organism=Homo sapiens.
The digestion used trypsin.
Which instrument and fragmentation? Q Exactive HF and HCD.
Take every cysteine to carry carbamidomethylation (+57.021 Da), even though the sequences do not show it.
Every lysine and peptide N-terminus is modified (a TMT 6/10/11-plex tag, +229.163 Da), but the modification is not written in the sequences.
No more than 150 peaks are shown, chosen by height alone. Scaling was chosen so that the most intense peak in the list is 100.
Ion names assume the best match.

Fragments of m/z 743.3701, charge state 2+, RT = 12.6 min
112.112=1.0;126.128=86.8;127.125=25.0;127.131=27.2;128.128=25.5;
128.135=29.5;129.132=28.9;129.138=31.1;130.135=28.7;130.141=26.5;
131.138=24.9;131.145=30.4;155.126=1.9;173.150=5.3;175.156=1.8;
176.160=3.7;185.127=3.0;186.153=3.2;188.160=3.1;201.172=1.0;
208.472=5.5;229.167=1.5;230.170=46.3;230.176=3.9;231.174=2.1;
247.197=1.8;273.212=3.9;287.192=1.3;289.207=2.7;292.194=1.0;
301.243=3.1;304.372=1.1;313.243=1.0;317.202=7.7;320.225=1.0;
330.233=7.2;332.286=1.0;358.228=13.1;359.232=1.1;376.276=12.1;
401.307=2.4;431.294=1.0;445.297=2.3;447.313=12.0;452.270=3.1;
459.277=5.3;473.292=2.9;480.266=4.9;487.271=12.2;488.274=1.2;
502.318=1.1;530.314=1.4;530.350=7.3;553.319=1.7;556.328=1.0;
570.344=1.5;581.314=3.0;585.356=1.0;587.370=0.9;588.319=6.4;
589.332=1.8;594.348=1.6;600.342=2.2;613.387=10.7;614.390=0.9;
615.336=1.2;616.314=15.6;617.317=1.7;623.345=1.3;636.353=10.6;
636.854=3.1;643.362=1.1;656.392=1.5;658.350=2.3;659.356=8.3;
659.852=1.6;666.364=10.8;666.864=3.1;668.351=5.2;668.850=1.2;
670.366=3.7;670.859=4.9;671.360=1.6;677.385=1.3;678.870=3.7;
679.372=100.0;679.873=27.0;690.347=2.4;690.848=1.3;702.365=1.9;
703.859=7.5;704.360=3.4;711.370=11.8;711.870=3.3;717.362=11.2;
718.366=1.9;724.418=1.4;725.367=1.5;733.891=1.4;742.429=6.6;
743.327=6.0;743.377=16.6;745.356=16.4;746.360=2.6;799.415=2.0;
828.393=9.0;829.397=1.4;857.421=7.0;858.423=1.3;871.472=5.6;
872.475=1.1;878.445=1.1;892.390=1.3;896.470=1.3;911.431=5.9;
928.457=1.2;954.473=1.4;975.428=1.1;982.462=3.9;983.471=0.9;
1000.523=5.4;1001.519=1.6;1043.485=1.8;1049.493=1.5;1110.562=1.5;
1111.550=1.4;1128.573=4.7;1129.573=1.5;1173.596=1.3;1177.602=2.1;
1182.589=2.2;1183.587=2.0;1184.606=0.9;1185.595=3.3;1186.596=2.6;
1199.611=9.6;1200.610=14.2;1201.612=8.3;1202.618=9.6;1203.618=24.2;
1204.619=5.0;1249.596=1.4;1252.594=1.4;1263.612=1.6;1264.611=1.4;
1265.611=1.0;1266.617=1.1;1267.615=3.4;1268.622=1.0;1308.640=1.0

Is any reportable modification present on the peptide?
Yes. On the peptide: oxidation on M5 and oxidation on M6.

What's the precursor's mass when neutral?
A neutral mass of 1484.726 Da follows from (m/z − 1.00728) × 2.

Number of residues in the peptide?
Residue count: 8.

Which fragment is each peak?
126.13	tag reporter
127.13	tag reporter
127.13	tag reporter
128.13	tag reporter
128.14	tag reporter
129.13	tag reporter
129.14	tag reporter
130.14	tag reporter
130.14	tag reporter
131.14	tag reporter
131.15	tag reporter
230.17	intact tag
231.17	intact tag isotope
330.23	a1
358.23	b1
359.23	b1 isotope
376.28	y1
447.31	y2
459.28	a2
487.27	b2
488.27	b2 isotope
530.35	y3-CH4SO
588.32	a3
594.35	y3
616.31	b3
617.32	b3 isotope
677.39	y4-CH4SO
711.37	p-CH4SO 2+
711.87	p-CH4SO 2+ isotope
717.36	a4
718.37	a4 isotope
745.36	b4
746.36	b4 isotope
828.39	b5-CH4SO
829.40	b5-CH4SO isotope
892.39	b5
975.43	b6-CH4SO

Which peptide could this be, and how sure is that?
QEEEM(+15.99)M(+15.99)AK (99%)

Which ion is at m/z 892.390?
The ion observed at m/z 892.390 is b5. It represents the first 5 residues (QEEEM), charge 1+.

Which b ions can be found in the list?
b1, b2, b3, b4 and b5.

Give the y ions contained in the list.
y1, y2 and y3.